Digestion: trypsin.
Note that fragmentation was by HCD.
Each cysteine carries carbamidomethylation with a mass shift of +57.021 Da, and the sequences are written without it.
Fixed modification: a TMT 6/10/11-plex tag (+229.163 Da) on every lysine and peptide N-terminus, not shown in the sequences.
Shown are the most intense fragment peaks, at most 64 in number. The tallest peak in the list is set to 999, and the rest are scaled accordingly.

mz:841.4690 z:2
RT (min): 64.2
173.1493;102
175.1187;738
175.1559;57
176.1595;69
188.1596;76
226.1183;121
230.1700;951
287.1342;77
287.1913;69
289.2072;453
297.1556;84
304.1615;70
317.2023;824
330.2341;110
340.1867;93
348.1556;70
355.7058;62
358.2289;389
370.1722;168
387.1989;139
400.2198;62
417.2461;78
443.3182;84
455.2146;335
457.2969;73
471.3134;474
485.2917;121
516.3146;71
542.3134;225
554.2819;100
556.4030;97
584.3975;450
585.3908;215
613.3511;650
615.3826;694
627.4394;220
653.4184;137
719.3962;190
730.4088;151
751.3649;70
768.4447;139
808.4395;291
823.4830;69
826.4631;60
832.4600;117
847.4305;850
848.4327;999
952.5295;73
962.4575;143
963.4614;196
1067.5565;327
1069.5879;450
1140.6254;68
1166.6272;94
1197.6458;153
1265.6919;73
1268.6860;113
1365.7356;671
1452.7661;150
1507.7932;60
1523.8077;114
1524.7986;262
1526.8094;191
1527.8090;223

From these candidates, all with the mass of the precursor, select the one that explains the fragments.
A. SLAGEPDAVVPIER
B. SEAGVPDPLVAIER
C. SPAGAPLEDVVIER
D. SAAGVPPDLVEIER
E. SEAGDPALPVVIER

Final answer: C, SPAGAPLEDVVIER. Count of matched b and y ions: 8 for A, 7 for B, 20 for C, 9 for D and 11 for E.

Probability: 0.99
Peak identities:
y1 175.1187
int(PAG) 226.1183
cleaved tag 230.1700
y2-NH3 287.1342
a1 289.2072
int(PAGA) 297.1556
y2 304.1615
b1 317.2023
int(PLE) 340.1867
y3-NH3 400.2198
y3 417.2461
int(PLED) 455.2146
a3 457.2969
b3 485.2917
y4 516.3146
b4 542.3134
int(PLEDV) 554.2819
b5 613.3511
y5 615.3826
y6 730.4088
b7 823.4830
p-H2O(2+) 832.4600
b8 952.5295
b9 1067.5565
y9 1069.5879
y10 1140.6254
b10 1166.6272
y11 1197.6458
b11 1265.6919
y12 1268.6860
y13 1365.7356